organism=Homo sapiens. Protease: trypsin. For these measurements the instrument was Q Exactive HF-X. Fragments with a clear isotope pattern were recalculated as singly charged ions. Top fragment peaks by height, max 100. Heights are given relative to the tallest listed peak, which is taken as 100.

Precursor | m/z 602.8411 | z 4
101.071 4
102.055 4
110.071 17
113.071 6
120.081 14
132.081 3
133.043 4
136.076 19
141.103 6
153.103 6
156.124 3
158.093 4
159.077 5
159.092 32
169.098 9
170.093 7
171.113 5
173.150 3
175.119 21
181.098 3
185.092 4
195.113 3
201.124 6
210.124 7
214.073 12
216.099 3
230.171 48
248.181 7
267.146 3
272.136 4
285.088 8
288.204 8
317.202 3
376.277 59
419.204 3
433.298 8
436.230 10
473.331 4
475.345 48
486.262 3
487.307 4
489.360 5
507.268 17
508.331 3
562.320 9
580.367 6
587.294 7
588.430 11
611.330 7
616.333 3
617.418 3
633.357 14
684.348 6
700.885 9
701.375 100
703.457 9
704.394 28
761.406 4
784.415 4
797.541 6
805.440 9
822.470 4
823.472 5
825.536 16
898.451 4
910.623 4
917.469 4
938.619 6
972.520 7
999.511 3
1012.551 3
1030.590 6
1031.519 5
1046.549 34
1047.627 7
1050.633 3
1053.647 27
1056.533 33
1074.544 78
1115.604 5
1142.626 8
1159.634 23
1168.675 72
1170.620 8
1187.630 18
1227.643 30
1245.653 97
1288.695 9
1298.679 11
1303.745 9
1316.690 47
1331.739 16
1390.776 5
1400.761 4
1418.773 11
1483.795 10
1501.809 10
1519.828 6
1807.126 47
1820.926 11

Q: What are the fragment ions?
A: 376.277 is y1, 475.345 is y2, 588.430 is y3, 703.457 is y4, 825.536 is b3, 938.619 is b4, 1053.647 is b5, 1168.675 is b6, 1331.739 is b7, 1418.773 is b8, 1519.828 is b9, 1820.926 is b11, 1400.761 is b8-H2O, 700.885 is b8-H2O++, 701.375 is b8-NH3++, 1501.809 is b9-H2O, 797.541 is a3, 910.623 is a4, 1303.745 is a7, 1390.776 is a8, 110.071 is imm H, 136.076 is imm Y, 159.092 is imm W, 230.171 is cleaved tag

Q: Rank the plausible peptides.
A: (+229.16)-K(+229.16)THIDDYSTWDIVK(+229.16) (prob. 0.99)

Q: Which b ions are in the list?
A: b3, b4, b5, b6, b7, b8, b9 and b11.

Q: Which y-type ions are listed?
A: y1, y2, y3 and y4.

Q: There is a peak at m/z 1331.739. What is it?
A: The ion b7 accounts for m/z 1331.739: the first 7 residues (KTHIDDY), charge 1+.